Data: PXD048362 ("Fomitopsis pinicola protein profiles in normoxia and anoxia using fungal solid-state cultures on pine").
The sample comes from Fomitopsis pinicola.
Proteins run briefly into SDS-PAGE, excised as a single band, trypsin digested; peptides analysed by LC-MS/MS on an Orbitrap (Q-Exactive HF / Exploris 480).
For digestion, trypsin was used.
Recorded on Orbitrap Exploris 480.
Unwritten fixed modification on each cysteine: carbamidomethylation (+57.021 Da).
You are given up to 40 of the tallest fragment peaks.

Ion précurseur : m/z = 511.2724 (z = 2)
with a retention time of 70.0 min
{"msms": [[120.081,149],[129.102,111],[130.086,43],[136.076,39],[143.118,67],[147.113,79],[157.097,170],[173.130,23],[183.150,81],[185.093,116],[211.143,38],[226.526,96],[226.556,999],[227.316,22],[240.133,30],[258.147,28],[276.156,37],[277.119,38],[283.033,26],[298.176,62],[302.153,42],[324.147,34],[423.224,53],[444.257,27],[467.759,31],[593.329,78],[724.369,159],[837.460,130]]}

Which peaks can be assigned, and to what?
147.113 y1; 276.156 y2; 423.224 y3; 593.329 y5; 724.369 y6; 837.460 y7; 467.759 y8++; 185.093 b2; 298.176 b3; 129.102 y1-H2O; 130.086 y1-NH3; 258.147 y2-H2O; 157.097 a2; 183.150 internal-PL-CO; 211.143 internal-PL; 277.119 internal-FE; 302.153 internal-LMG; 120.081 immonium F

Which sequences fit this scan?
SPLMGLFEK
Conf.: 99%
Other candidates: none

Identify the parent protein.
Rab GDP dissociation inhibitor (DAEQUDRAFT_743432, A0A165T1B6, Daedalea quercina), residues 128 to 136; the same sequence is also encoded elsewhere (other genes: 1).

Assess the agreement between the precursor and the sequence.
The calculated m/z equals 511.2730; accordingly, the error equals -1.1 ppm.

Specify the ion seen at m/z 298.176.
That's b3 at m/z 298.176, in other words the first 3 residues (SPL), charge 1+.

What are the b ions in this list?
b2 and b3.